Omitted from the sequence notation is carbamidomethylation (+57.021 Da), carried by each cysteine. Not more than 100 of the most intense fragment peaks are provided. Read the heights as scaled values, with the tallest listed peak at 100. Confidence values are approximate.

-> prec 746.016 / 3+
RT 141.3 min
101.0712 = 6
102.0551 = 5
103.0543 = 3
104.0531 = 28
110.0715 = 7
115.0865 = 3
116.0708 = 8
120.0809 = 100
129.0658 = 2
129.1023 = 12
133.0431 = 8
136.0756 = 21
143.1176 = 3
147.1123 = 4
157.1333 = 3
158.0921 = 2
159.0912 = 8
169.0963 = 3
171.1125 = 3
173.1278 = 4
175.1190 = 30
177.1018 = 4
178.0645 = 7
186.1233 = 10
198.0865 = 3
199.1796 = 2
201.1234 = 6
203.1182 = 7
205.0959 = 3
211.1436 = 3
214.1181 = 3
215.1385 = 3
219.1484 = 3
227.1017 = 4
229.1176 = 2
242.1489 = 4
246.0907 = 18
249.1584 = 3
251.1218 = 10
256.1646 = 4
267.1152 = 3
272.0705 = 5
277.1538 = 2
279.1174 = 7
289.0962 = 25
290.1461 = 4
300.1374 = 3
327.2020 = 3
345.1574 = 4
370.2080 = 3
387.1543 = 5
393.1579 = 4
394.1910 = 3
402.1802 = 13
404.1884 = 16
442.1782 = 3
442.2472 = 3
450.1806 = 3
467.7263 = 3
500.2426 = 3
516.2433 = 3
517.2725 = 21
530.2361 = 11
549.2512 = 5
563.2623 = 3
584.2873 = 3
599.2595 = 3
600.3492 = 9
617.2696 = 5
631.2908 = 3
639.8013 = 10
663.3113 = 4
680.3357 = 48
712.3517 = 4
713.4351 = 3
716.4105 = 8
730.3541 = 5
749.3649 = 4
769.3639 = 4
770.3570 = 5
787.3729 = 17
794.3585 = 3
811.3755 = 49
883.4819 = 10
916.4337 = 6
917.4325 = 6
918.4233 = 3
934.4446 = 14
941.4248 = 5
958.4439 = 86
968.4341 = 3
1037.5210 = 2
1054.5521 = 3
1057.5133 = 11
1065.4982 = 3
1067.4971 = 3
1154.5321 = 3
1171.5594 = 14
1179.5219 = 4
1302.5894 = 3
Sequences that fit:
- CQLQSLGFMNVFMYLNDR (confidence 0.99)
Formula: C98H150N26O28S3
Backbone bonds with an ion: 16 of 17
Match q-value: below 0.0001
Neutral mass: 2235.026 Da
Residues the ladder does not order: C1-Q2
Annotated peaks: {"y1": 175.1190, "y2": 290.1461, "y3": 404.1884, "y4": 517.2725, "y5": 680.3357, "y6": 811.3755, "y7": 958.4439, "y8": 1057.5133, "y9": 1171.5594, "y10": 1302.5894, "b2": 289.0962, "b3": 402.1802, "b4": 530.2361, "b5": 617.2696, "b6": 730.3541, "b7": 787.3729, "b8": 934.4446, "b10": 1179.5219, "y1-NH3": 158.0921, "y4-NH3": 500.2426, "y5-NH3": 663.3113, "y7-NH3": 941.4248, "y9-NH3": 1154.5321, "b2-NH3": 272.0705, "b5-H2O": 599.2595, "b7-H2O": 769.3639, "b8-H2O": 916.4337, "a1": 133.0431, "int(LG-CO)": 143.1176, "int(LG)": 171.1125, "int(SL-CO)": 173.1278, "int(GF-CO)": 177.1018, "int(NV-CO)": 186.1233, "int(SL)": 201.1234, "int(GF)": 205.0959, "int(NV)": 214.1181, "int(QL)": 242.1489, "int(MN)": 246.0907, "int(YL-CO)": 249.1584, "int(FM-CO)": 251.1218, "int(YL)": 277.1538, "int(FM)": 279.1174, "int(MNV)": 345.1574, "int(QLQ)": 370.2080, "int(FMN)": 393.1579, "int(FMY)": 442.1782, "int(GFMN)": 450.1806, "imm Q": 101.0712, "imm M": 104.0531, "imm F": 120.0809, "imm Y": 136.0756, "b8-H2O iso1": 917.4325}

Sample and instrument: Material from Mus musculus was analysed. Conditions of this sample: genotype: wild type; material: kidney; extract: integral membrane fraction (carbonate-extracted); time: adult. The proteins were cleaved with trypsin.